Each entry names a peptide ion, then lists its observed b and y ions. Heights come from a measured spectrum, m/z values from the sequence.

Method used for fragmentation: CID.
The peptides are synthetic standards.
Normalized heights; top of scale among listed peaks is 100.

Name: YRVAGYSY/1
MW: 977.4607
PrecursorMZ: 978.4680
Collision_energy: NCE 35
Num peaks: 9
320.172 6 b2
419.240 3 b3
490.277 2 b4
547.299 4 b5
560.235 1 y5
659.304 1 y6
710.362 9 b6
797.394 17 b7
815.405 100 y7

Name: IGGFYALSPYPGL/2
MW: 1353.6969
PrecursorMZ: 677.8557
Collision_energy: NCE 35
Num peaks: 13
286.176 21 y3
449.239 1 y4
538.266 4 b5
546.292 16 y5
609.303 9 b6
633.324 100 y6
722.387 77 b7
746.408 5 y7
809.419 7 b8
817.445 5 y8
980.509 2 y9
1069.535 37 b10
1223.609 1 b12

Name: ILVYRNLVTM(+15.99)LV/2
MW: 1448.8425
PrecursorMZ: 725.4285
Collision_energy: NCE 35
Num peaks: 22
227.175 2 b2
231.170 3 y2
326.244 2 b3
378.206 8 y3
479.253 40 y4
536.829 3 b9++
578.322 12 y5
610.347 84 b10++
612.344 8 y10++
645.408 10 b5
666.889 72 b11++
668.886 1 y11++
691.406 1 y6
759.451 3 b6
805.449 5 y7
872.535 26 b7
961.550 4 y8
971.604 100 b8
1072.651 19 b9
1124.613 10 y9
1219.687 16 b10
1223.682 6 y10

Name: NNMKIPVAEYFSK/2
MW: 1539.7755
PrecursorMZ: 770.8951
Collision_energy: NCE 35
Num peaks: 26
229.093 3 b2
360.134 13 b3
381.213 2 y3
470.742 2 y8++
488.229 7 b4
544.277 10 y4
591.332 2 y10++
601.313 32 b5
654.326 2 b11++
656.852 5 y11++
673.319 4 y5
697.842 2 b12++
698.365 2 b6
713.874 5 y12++
744.356 7 y6
797.434 2 b7
843.425 1 y7
868.471 2 b8
940.477 100 y8
997.514 4 b9
1053.562 31 y9
1160.577 2 b10
1181.656 14 y10
1307.645 3 b11
1312.697 3 y11
1394.677 2 b12

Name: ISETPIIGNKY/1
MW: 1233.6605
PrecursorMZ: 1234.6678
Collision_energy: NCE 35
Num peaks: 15
424.219 2 y3
431.214 3 b4
481.241 16 y4
528.266 6 b5
594.325 49 y5
641.350 19 b6
707.409 6 y6
754.435 22 b7
804.461 100 y7
811.456 7 b8
905.509 47 y8
925.499 15 b9
1034.552 13 y9
1053.594 15 b10
1121.584 10 y10